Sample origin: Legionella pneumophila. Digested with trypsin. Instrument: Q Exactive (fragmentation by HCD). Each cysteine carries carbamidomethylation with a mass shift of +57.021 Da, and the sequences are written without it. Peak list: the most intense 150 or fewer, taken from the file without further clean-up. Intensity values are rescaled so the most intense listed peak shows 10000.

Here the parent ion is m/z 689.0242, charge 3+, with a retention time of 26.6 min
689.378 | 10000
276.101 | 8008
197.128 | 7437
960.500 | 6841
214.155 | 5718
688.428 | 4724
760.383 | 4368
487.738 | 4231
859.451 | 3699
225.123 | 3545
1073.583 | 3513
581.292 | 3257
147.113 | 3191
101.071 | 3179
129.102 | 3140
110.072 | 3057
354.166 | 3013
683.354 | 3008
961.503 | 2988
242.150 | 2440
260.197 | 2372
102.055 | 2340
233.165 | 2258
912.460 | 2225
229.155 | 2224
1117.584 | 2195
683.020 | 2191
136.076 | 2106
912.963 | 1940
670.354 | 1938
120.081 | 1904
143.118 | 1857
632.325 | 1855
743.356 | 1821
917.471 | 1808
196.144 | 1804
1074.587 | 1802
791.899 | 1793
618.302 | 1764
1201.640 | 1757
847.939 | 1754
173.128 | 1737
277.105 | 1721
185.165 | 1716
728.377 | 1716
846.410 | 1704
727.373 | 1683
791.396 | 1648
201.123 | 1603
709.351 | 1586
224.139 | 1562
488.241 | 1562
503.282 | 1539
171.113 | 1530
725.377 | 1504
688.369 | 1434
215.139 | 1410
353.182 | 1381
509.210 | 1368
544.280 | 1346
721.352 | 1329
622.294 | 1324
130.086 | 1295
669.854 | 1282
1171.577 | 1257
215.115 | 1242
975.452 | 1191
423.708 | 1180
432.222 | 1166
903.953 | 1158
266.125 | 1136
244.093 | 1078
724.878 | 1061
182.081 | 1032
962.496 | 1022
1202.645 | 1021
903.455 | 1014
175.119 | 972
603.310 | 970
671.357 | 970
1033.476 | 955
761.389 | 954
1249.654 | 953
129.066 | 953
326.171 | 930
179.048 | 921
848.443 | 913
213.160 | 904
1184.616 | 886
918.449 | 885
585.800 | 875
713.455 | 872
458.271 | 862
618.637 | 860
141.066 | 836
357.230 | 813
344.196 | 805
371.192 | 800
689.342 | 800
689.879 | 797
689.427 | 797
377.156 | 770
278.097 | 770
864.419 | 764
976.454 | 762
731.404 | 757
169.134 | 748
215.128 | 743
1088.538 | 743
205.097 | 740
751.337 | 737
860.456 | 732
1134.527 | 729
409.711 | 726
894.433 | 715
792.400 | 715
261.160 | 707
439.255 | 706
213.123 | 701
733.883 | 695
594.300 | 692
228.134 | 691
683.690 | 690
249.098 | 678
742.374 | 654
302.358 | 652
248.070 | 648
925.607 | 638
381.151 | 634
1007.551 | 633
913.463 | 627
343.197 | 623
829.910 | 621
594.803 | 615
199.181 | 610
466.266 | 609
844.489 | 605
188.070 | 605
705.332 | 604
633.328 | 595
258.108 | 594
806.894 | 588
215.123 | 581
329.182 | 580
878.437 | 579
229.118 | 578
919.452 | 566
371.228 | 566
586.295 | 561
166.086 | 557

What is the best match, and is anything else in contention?
QLEIDQHQITVQENEIK
Confidence: near certain
Other contenders: none close

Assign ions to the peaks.
147.11 is y1; 260.20 is y2; 503.28 is y4; 632.33 is y5; 760.38 is y6; 859.45 is y7; 960.50 is y8; 1073.58 is y9; 1201.64 is y10; 669.85 is y11^2; 733.88 is y12^2; 791.40 is y13^2; 847.94 is y14^2; 912.46 is y15^2; 242.15 is b2; 371.19 is b3; 864.42 is b7; 129.10 is y1-H2O; 130.09 is y1-NH3; 371.23 is y3-H2O; 742.37 is y6-H2O; 743.36 is y6-NH3; 1184.62 is y10-NH3; 724.88 is y12-H2O^2; 903.46 is y15-H2O^2; 224.14 is b2-H2O; 225.12 is b2-NH3; 353.18 is b3-H2O; 354.17 is b3-NH3; 466.27 is b4-H2O; 581.29 is b5-H2O; 709.35 is b6-H2O; 846.41 is b7-H2O; 423.71 is b7-H2O^2; 975.45 is b8-NH3; 487.74 is b8-H2O^2; 1088.54 is b9-NH3; 544.28 is b9-H2O^2; 829.91 is b14-H2O^2; 894.43 is b15-H2O^2; 101.07 is a1; 214.16 is a2; 343.20 is a3; 683.02 is precursor-H2O^3; 683.35 is precursor-NH3^3; 173.13 is internal TV-CO; 197.13 is internal IT-H2O; 201.12 is internal TV; 215.14 is internal IT; 228.13 is internal VQ; 229.12 is internal ID; 244.09 is internal DQ; 258.11 is internal QE; 266.13 is internal QH; 329.18 is internal TVQ; 381.15 is internal DQH; 509.21 is internal DQHQ; 102.06 is Imm-E; 110.07 is Imm-H; 488.24 is b8-H2O^2 M+1; 633.33 is y5 M+1; 670.35 is y11^2 M+1; 683.69 is precursor-NH3^3 M+1; 725.38 is y12-H2O^2 M+1; 761.39 is y6 M+1; 791.90 is y13^2 M+1; 792.40 is y13^2 M+2; 848.44 is y14^2 M+1; 860.46 is y7 M+1; 903.95 is y15-H2O^2 M+1; 912.96 is y15^2 M+1; 913.46 is y15^2 M+2; 961.50 is y8 M+1; 976.45 is b8-NH3 M+1; 1074.59 is y9 M+1; 1202.65 is y10 M+1

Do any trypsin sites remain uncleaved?
No site was missed.

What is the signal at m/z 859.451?
The peak at m/z 859.451 comes from y7, that is, the last 7 residues (VQENEIK), charge 1+.

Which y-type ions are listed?
y1, y2, y4, y5, y6, y7, y8, y9, y10, y11, y12, y13, y14 and y15.

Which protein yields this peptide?
HlyD family secretion protein (JBJ86_08795, A0AAN5PJT6), residues 183 to 199; number of other genes with the same peptide: 4.